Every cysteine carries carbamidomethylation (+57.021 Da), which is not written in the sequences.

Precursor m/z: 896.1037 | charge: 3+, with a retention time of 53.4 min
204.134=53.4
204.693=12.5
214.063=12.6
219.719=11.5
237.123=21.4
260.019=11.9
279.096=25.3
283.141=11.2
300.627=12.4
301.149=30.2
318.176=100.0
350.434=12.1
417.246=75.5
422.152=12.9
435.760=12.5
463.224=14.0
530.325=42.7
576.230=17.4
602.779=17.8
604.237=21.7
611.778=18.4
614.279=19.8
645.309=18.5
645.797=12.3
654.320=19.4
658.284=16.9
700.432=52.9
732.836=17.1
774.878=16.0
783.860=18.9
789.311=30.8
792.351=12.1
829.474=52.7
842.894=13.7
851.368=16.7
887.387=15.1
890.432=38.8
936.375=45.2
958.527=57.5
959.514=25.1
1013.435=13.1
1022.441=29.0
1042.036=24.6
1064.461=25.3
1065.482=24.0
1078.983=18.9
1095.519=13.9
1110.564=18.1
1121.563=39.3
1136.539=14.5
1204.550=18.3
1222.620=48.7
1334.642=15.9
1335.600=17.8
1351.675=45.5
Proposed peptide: YDSTHGQFKGTIETYEEGLIVNGK
Est. probability: 99%
Alternative assignments: none found
Mods: none
Formula: C119H180N30O41
Precursor mass error: -1.1 ppm
Cleavages seen: 18 of 23
Protein's organism: Aspergillus brasiliensis
Precursor neutral mass: 2685.289 Da
What each peak is:
ion	m/z
y2	204.13
b2	279.10
y3-NH3	301.15
y3	318.18
y4	417.25
internal YEE	422.15
y5	530.33
b11-H2O++	602.78
b5	604.24
b11++	611.78
y7	700.43
b13++	732.84
b7	789.31
y8	829.47
prec-NH3+++	890.43
b8	936.38
y9	958.53
b18-H2O++	1013.44
b18++	1022.44
y19++	1042.04
b9	1064.46
b19++	1078.98
y20++	1110.56
y10	1121.56
b11-H2O	1204.55
y11	1222.62
y12-NH3	1334.64
y12	1351.68

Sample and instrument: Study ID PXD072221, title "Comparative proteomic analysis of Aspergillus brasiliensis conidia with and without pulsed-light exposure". Taxon: Aspergillus brasiliensis CBS 101740. Experimental condition: strain: CBS 101740; material: conidia; treatment: pulsed light; dose: 1.24 J/cm2. Peptides were generated by digestion with trypsin. Instrument of acquisition: Q Exactive HF.